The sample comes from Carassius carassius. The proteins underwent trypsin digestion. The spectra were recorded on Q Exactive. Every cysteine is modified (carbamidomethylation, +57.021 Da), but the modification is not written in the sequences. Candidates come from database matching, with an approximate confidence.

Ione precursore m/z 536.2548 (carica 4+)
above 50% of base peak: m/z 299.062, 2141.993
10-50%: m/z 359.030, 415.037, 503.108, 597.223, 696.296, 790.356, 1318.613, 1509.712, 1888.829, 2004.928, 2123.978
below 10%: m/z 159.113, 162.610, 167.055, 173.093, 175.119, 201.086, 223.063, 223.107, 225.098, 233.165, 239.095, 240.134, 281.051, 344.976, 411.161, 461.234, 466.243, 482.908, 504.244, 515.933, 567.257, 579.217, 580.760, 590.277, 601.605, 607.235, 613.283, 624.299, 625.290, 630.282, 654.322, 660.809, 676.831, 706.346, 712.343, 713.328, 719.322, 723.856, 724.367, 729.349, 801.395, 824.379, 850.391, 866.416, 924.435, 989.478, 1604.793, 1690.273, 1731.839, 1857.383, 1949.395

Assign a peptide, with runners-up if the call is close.
HSADGEVKAEEAKAEEGGAEK
Chance of being right: 99%

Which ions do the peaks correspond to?
225.098 b2
411.161 b4
461.234 y5
482.908 y14³⁺
515.933 y15³⁺
579.217 b6-H2O
590.277 y6
597.223 b6
624.299 y12²⁺
676.831 b13²⁺
696.296 b7
712.343 b14²⁺
719.322 y7
723.856 y14²⁺
790.356 y8
824.379 b8
866.416 y17²⁺
989.478 y10
1318.613 y13
1731.839 y17
2004.928 y20
2141.993 precursor

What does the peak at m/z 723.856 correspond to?
The ion observed at m/z 723.856 is y14²⁺. It represents the last 14 residues (KAEEAKAEEGGAEK), charge 2+.

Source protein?
Myristoylated alanine-rich C-kinase substrate (LOC113071729, A0A6P6MWU0, Carassius auratus), residues 57 to 77.

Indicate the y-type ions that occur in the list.
y5, y6, y7, y8, y10, y12, y13, y14, y15, y17 and y20.